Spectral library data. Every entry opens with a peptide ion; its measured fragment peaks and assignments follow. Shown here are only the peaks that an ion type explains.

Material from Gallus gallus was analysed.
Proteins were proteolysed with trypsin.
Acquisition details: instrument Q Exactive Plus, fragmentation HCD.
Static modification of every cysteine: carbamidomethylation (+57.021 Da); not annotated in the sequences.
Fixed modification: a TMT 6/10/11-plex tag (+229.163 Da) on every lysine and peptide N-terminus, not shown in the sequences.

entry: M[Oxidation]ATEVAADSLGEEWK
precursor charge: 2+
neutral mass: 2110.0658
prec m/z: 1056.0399
230.17 | 16.16 [cleaved tag];
376.27 | 11.80 [y1];
377.21 | 3.62 [b1];
384.24 | 3.25 [b2-CH4SO];
448.24 | 1.90 [b2];
485.29 | 3.30 [b3-CH4SO];
549.29 | 1.46 [b3];
562.35 | 11.39 [y2];
614.33 | 11.43 [b4-CH4SO];
678.33 | 4.05 [b4];
691.40 | 5.51 [y3];
713.40 | 7.91 [b5-CH4SO];
777.40 | 2.60 [b5];
784.44 | 6.41 [b6-CH4SO];
820.44 | 1.83 [y4];
848.43 | 2.12 [b6];
855.47 | 3.59 [b7-CH4SO];
877.46 | 7.06 [y5];
919.48 | 1.26 [b7];
970.50 | 9.22 [b8-CH4SO];
990.55 | 2.86 [y6];
1024.04 | 100.00 [prec-CH4SO 2+];
1034.50 | 2.58 [b8];
1047.03 | 1.77 [prec-H2O 2+];
1077.58 | 13.45 [y7];
1192.60 | 4.21 [y8];
1227.63 | 1.23 [b11-CH4SO];
1263.64 | 5.54 [y9];
1334.68 | 7.90 [y10];
1356.68 | 2.50 [b12-CH4SO];
1433.74 | 3.91 [y11];
1485.72 | 2.84 [b13-CH4SO];
1562.79 | 2.31 [y12];
1663.83 | 2.08 [y13];
1671.81 | 1.23 [b14-CH4SO];
1734.87 | 2.61 [y14]
Estimated probability: 99%

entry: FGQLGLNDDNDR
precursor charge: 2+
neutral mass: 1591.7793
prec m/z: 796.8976
112.09 | 6.02 [R-NH3 immonium];
158.09 | 8.36 [y1-NH3];
175.12 | 62.73 [y1];
230.17 | 100.00 [cleaved tag];
273.12 | 6.34 [y2-NH3];
349.24 | 10.97 [a1];
377.24 | 13.91 [b1];
387.16 | 7.49 [y3-NH3];
404.19 | 44.52 [y3];
434.26 | 7.92 [b2];
519.21 | 31.40 [y4];
534.32 | 12.85 [a3];
562.32 | 32.22 [b3];
675.41 | 19.34 [b4];
732.42 | 23.85 [b5];
788.38 | 13.96 [prec-NH3 2+];
845.50 | 15.31 [b6];
918.39 | 9.49 [y8];
959.56 | 5.06 [b7];
1031.48 | 7.63 [y9];
1074.57 | 12.86 [b8];
1189.60 | 14.29 [b9];
1216.54 | 15.11 [y11];
1418.66 | 15.75 [b11]
Estimated probability: 99%

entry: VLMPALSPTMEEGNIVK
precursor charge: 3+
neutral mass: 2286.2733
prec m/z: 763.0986
104.05 | 7.93 [M immonium];
157.10 | 3.20 [int(SP-CO)];
171.11 | 9.33 [int(PT-CO)];
181.10 | 15.20 [int(PT-H2O)];
185.09 | 3.59 [int(SP)];
199.11 | 13.22 [int(PT)];
230.17 | 20.30 [cleaved tag];
233.09 | 2.90 [int(TM)];
241.08 | 2.90 [int(EE-H2O)];
259.09 | 3.44 [int(EE)];
261.09 | 8.47 [int(ME)];
268.13 | 8.04 [int(SPT-H2O)];
286.14 | 4.12 [int(SPT)];
301.11 | 3.53 [int(EGN)];
301.24 | 5.59 [a1];
312.14 | 6.64 [int(PTM-H2O)];
329.24 | 15.76 [b1];
330.15 | 3.19 [int(PTM)];
376.27 | 63.04 [y1];
390.13 | 3.63 [int(MEE)];
414.20 | 2.94 [int(EGNI)];
442.32 | 30.59 [b2];
459.19 | 11.30 [int(PTME)];
475.34 | 100.00 [y2];
545.37 | 5.93 [a3];
573.36 | 75.00 [b3];
588.23 | 3.54 [int(PTMEE)];
588.43 | 18.41 [y3];
702.47 | 12.87 [y4];
713.45 | 4.84 [a5];
741.45 | 52.64 [b5];
759.49 | 30.25 [y5];
826.54 | 8.53 [a6];
854.53 | 42.48 [b6];
871.51 | 4.20 [y6-NH3];
888.53 | 15.45 [y6];
913.57 | 4.96 [a7];
923.55 | 12.90 [b7-H2O];
941.57 | 55.18 [b7];
999.56 | 3.38 [y7-H2O];
1000.55 | 3.12 [y7-NH3];
1017.58 | 10.62 [y7];
1139.66 | 6.23 [b9];
1148.61 | 3.71 [y8];
1346.71 | 2.90 [y10]
Estimated probability: 99%

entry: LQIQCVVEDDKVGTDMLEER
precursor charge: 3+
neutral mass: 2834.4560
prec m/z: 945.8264
158.09 | 8.64 [y1-NH3];
175.12 | 62.20 [y1];
230.17 | 91.25 [cleaved tag];
287.14 | 6.52 [y2-NH3];
304.16 | 73.19 [y2];
315.26 | 22.70 [a1];
343.25 | 51.60 [b1];
433.21 | 6.93 [y3];
443.32 | 8.41 [a2];
471.31 | 58.78 [b2];
556.40 | 8.83 [a3];
584.39 | 30.54 [b3];
677.33 | 78.01 [y5];
703.88 | 100.00 [y10 2+];
712.46 | 29.16 [b4];
761.39 | 61.13 [y11 2+];
818.90 | 18.45 [y12 2+];
872.48 | 19.71 [b5];
883.43 | 6.59 [y13 2+];
893.99 | 22.49 [b11 2+];
932.95 | 9.23 [y14 2+];
939.83 | 14.40 [prec-H2O 3+];
940.15 | 34.27 [prec-NH3 3+];
943.53 | 20.20 [b12 2+];
950.42 | 34.27 [y8];
971.55 | 20.88 [b6];
972.04 | 7.31 [b13 2+];
982.49 | 7.61 [y15 2+];
1049.49 | 13.80 [y9];
1062.51 | 10.87 [y16 2+];
1070.63 | 15.28 [b7];
1080.07 | 54.37 [b15 2+];
1118.03 | 13.52 [y17-NH3 2+];
1126.54 | 11.53 [y17 2+];
1145.60 | 9.56 [b16 2+];
1183.09 | 12.31 [y18 2+];
1199.66 | 10.95 [b8];
1238.61 | 11.33 [y19-NH3 2+];
1247.12 | 13.59 [y19 2+];
1266.67 | 23.82 [b18 2+];
1314.69 | 23.16 [b9];
1331.17 | 23.60 [b19 2+];
1406.73 | 7.31 [y10];
1429.71 | 29.98 [b10]
Estimated probability: 99%

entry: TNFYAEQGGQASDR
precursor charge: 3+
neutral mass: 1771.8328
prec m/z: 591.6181
101.07 | 14.57 [Q immonium];
102.06 | 21.44 [E immonium];
112.09 | 4.30 [R-NH3 immonium];
120.08 | 29.86 [F immonium];
136.08 | 100.00 [Y immonium];
158.09 | 10.41 [y1-NH3];
175.12 | 56.36 [y1];
186.09 | 6.57 [int(QG)];
201.09 | 9.31 [int(AE)];
230.17 | 34.88 [cleaved tag];
235.11 | 4.74 [int(YA)];
243.11 | 7.54 [int(QGG)];
290.15 | 4.52 [y2];
331.22 | 4.78 [b1];
377.18 | 14.65 [y3];
400.69 | 13.50 [y8-H2O 2+];
445.26 | 36.94 [b2];
448.21 | 19.84 [y4];
564.34 | 27.35 [a3];
576.27 | 5.20 [y5];
633.30 | 14.83 [y6];
673.29 | 5.85 [y7-NH3];
690.31 | 63.04 [y7];
727.40 | 20.03 [a4];
755.39 | 58.46 [b4];
798.43 | 4.84 [a5];
801.35 | 19.83 [y8-NH3];
818.37 | 21.11 [y8];
826.43 | 42.06 [b5];
947.41 | 11.70 [y9];
955.46 | 13.47 [b6];
1018.44 | 5.55 [y10]
Estimated probability: 99%

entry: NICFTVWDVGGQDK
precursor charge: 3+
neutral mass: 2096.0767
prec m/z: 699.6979
101.07 | 7.60 [Q immonium];
120.08 | 65.33 [F immonium];
133.04 | 5.08 [C(cam) immonium];
157.10 | 5.41 [int(VG)];
159.09 | 51.95 [W immonium];
230.17 | 37.74 [cleaved tag];
301.18 | 4.41 [y3-H2O 2+];
302.11 | 18.54 [int(WD)];
344.21 | 8.95 [b1];
376.28 | 52.83 [y1];
429.30 | 8.14 [a2];
457.29 | 19.45 [b2];
491.30 | 28.86 [y2];
602.33 | 5.02 [y3-NH3];
617.33 | 33.62 [b3];
619.36 | 8.94 [y3];
676.38 | 27.91 [y4];
733.40 | 100.00 [y5];
764.40 | 22.39 [b4];
832.47 | 13.82 [y6];
837.45 | 5.95 [a5];
847.43 | 34.69 [b5-H2O];
865.44 | 40.36 [b5];
946.49 | 10.81 [b6-H2O];
947.50 | 16.11 [y7];
964.51 | 35.60 [b6];
1133.57 | 7.58 [y8];
1265.62 | 17.26 [b8]
Estimated probability: 99%